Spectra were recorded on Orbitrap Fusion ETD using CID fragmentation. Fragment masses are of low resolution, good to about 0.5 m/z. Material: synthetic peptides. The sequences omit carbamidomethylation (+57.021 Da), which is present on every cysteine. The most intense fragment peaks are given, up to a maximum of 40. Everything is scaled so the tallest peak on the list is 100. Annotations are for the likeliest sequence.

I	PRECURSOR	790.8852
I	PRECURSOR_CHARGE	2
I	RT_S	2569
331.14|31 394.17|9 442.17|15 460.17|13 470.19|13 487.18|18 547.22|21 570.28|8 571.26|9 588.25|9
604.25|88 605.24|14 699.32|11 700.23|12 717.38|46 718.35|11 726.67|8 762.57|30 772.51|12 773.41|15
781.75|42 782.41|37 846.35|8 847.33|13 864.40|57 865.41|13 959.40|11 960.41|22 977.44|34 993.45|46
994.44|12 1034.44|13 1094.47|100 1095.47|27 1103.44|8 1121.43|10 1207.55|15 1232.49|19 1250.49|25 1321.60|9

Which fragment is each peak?
- y3+, 331.14
- y4+, 460.17
- y5+, 547.22
- y6+, 604.25
- y7+, 717.38
- y8+, 864.40
- y9+, 993.45
- y10+, 1094.47
- y11+, 1207.55
- y12+, 1321.60
- b4+, 487.18
- b5+, 588.25
- b8+, 977.44
- b9+, 1034.44
- b10+, 1121.43
- b11+, 1250.49
- y4-H2O+, 442.17
- b4-NH3+, 470.19
- b5-H2O+, 570.28
- b5-NH3+, 571.26
- b6-NH3+, 700.23
- b8-H2O+, 959.40
- b8-NH3+, 960.41
- b10-H2O+, 1103.44
- b11-H2O+, 1232.49
- b6-H2O+ or y7-H2O+, 699.32
- b7-NH3+ or y8-NH3+, 847.33
- prec-H2O++, 781.75
- y6+ 13C, 605.24
- y7+ 13C, 718.35
- y8+ 13C, 865.41
- y9+ 13C, 994.44
- y10+ 13C, 1095.47

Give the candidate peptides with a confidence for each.
MQNLTEFIGSEPSK, probability 99%

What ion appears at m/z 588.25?
That peak, m/z 588.25, is b5+: the first 5 residues (MQNLT), charge 1+.

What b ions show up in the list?
b4, b5, b8, b9, b10 and b11.